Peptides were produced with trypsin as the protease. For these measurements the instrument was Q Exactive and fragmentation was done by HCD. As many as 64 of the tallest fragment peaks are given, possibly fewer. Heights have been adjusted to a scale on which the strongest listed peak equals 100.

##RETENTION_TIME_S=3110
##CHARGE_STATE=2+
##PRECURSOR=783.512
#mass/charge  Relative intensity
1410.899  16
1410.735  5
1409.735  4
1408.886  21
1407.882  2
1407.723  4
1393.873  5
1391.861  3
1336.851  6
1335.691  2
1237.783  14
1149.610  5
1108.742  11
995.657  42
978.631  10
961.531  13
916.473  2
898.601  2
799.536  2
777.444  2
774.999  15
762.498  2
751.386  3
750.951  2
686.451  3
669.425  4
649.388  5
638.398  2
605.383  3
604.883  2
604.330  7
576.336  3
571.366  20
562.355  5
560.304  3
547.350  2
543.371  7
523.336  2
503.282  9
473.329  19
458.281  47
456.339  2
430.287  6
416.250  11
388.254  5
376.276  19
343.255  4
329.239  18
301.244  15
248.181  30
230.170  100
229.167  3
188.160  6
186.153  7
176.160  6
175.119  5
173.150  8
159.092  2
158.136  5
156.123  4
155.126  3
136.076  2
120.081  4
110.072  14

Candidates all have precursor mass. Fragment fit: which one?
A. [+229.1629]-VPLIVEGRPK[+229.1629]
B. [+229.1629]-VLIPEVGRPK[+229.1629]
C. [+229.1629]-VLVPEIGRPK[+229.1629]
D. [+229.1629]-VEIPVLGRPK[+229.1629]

[+229.1629]-VEIPVLGRPK[+229.1629], choice D. For the b and y ions, the match counts are 6 for A, 6 for B, 7 for C and 12 for D.

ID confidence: 99%
Fragment matches: 230.170 [intact tag] | 301.244 [a1] | 329.239 [b1] | 376.276 [y1] | 430.287 [a2] | 458.281 [b2] | 473.329 [y2] | 523.336 [internal PVLGR] | 543.371 [a3] | 547.350 [b8(2+)] | 571.366 [b3] | 669.425 [y4-NH3] | 686.451 [y4] | 774.999 [p-NH3(2+)] | 799.536 [y5] | 898.601 [y6] | 978.631 [y7-NH3] | 995.657 [y7] | 1108.742 [y8] | 1237.783 [y9]